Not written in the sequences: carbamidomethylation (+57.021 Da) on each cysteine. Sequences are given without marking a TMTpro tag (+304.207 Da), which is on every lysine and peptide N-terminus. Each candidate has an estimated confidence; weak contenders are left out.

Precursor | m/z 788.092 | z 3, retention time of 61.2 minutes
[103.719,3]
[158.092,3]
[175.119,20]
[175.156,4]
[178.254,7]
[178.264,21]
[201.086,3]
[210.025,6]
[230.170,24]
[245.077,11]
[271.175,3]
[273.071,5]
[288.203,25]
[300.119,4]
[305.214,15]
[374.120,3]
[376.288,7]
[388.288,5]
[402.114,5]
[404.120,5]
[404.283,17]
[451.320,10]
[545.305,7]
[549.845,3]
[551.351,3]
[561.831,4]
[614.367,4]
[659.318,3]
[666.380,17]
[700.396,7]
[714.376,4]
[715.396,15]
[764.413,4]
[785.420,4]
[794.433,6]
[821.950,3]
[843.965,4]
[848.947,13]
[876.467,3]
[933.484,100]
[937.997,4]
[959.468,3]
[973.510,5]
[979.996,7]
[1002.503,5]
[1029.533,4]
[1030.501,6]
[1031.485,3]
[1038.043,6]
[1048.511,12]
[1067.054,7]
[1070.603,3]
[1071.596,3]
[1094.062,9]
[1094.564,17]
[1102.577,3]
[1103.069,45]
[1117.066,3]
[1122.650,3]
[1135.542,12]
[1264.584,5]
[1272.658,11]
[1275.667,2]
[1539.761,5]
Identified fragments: 175.119 (y1 +R), 288.203 (y2 +L), 545.305 (y5 +GAE), 876.467 (y8 +TVM), 933.484 (y9 +G), 1048.511 (y10 +N(+0.98)), 1135.542 (y11 +S), 1264.584 (y12 +E), 848.947 (y13++ +K), 979.996 (y15++ +FD), 404.283 (b1 +V), 551.351 (b2 +F), 666.380 (b3 +D), 549.845 (b4++ +K), 614.367 (b5++ +E), 715.396 (b7++ +SN(+0.98)), 794.433 (b9++ +GT), 843.965 (b10++ +V), 937.997 (b12++ +MG), 973.510 (b13++ +A), 1038.043 (b14++ +E), 158.092 (y1-NH3), 271.175 (y2-NH3), 659.318 (y6-NH3), 1030.501 (y10-H2O), 1031.485 (y10-NH3), 785.420 (b9-H2O++), 376.288 (a1), 201.086 (AE internal), 764.413 (DKES internal), 305.214 (whole tag)
Best candidate: VFDKESN(+0.98)GTVMGAELR - 99%
Chemical formula: C90[13C]14H170N22[15N]4O33S
Calculated monoisotopic mass: 2361.2495 Da
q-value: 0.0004
Protein match: Myosin light chain 4 (Myl4, P09541)
Protein's organism: Mus musculus
Stretches of unproven order: none

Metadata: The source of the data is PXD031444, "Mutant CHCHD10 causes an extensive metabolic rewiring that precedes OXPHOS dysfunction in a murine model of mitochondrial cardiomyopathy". The material is from Mus musculus. Recorded for this sample: material: heart. Peptides were generated by digestion with trypsin. Fragmentation was carried out by HCD, with Orbitrap Fusion Lumos as the instrument.